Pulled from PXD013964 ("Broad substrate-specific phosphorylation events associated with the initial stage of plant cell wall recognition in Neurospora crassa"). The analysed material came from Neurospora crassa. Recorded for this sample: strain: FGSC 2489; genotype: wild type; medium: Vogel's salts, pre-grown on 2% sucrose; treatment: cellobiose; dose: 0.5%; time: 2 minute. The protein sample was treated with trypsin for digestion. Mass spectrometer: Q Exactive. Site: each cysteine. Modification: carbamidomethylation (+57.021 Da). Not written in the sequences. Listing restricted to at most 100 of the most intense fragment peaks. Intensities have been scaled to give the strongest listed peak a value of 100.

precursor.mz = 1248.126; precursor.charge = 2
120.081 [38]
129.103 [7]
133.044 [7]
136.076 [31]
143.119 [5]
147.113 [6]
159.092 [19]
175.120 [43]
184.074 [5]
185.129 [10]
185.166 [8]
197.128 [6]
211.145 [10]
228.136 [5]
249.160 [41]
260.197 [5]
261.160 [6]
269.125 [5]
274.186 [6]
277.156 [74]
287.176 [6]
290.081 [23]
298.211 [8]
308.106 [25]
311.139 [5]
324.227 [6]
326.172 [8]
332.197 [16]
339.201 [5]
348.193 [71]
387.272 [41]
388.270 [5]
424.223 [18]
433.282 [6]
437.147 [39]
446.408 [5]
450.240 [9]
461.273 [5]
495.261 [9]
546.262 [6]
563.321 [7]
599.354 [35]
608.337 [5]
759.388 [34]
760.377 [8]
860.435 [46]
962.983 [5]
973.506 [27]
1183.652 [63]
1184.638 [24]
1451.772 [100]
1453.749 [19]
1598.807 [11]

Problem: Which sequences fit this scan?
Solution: YLALFCEFPGNPLLTCPDLVR (almost certain)

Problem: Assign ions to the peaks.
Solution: imm F at 120.081; imm C(cam) at 133.044; imm Y at 136.076; y1 at 175.120; internal-LA at 185.129; internal-PL at 211.145; a2 at 249.160; internal-LF at 261.160; internal-PGN at 269.125; y2 at 274.186; b2 at 277.156; internal-CE at 290.081; internal-LAL at 298.211; internal-FC at 308.106; internal-PLL at 324.227; internal-PDL at 326.172; internal-ALF at 332.197; b3 at 348.193; y3 at 387.272; a4 at 433.282; internal-FCE at 437.147; b4 at 461.273; y5 at 599.354; b5 at 608.337; y6 at 759.388; y7 at 860.435; y8 at 973.506; y10 at 1183.652; y13 at 1451.772; y14 at 1598.807

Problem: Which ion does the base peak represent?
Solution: The m/z 1451.772 peak is y13, meaning the last 13 residues (PGNPLLTCPDLVR), charge 1+.

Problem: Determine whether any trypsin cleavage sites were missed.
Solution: There are none.

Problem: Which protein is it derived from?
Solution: Cystathionine gamma-synthase (met-7, P38675), residues 370 to 390.